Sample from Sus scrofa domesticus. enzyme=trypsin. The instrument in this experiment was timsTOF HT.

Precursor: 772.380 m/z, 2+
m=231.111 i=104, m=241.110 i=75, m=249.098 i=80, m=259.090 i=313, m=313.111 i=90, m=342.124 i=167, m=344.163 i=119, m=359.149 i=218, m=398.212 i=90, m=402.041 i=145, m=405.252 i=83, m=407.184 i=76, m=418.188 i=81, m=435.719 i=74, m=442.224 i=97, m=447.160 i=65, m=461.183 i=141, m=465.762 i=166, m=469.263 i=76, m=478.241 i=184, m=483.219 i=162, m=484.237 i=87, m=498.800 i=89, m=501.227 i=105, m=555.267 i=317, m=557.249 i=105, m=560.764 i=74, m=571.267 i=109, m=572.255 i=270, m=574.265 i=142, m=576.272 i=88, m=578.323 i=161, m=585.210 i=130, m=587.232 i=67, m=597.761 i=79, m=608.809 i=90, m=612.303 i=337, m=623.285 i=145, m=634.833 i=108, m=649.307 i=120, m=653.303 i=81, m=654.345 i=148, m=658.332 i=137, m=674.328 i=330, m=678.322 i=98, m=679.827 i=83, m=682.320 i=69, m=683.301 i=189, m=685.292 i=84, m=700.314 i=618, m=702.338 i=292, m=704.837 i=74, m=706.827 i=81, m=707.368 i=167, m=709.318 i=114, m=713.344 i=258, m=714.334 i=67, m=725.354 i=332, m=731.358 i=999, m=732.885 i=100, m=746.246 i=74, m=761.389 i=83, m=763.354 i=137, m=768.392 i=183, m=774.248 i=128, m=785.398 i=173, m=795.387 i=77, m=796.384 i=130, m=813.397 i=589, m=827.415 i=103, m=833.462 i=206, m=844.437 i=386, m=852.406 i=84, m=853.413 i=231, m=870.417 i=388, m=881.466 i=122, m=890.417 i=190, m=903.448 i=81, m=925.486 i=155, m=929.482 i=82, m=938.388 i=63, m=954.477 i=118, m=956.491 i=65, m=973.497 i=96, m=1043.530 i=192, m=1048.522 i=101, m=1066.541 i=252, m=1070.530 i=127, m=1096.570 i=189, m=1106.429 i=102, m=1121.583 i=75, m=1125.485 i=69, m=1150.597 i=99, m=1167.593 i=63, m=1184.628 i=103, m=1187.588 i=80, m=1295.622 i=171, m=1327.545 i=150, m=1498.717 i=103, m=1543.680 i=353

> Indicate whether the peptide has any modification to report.
The answer is no.

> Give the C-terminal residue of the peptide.
T, threonine.

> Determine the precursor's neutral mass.
Neutral mass = 2 × (m/z − 1.00728) = 1542.745 Da.

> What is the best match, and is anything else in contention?
1) EELEAQLGPVTQET (almost certain)

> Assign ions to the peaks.
y6: 674.328
y7 +G: 731.358
y8 +L: 844.437
y10 +AQ: 1043.530
b2 +EE: 259.090
b4 +LE: 501.227
b5 +A: 572.255
b6 +Q: 700.314
b7 +L: 813.397
b8 +G: 870.417
b10 +PV: 1066.541
b11 +T: 1167.593
b12 +Q: 1295.622
y3-H2O: 359.149
y4-NH3: 461.183
y7-H2O: 713.344
y7-NH3: 714.334
y8-NH3: 827.415
y9-H2O: 954.477
b6-NH3: 683.301
b7-H2O: 795.387
b7-NH3: 796.384
b8-H2O: 852.406
b10-H2O: 1048.522
a7: 785.398

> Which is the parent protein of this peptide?
Apolipoprotein E (APOE, P18650), residues 93 to 106 (not unique: other genes encoding it, 2).

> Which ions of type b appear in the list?
b2, b4, b5, b6, b7, b8, b10, b11 and b12.

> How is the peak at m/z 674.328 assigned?
You are looking at y6 at m/z 674.328, which corresponds to the last 6 residues (PVTQET), charge 1+.

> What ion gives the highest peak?
m/z 731.358, ion y7, the last 7 residues (GPVTQET), charge 1+.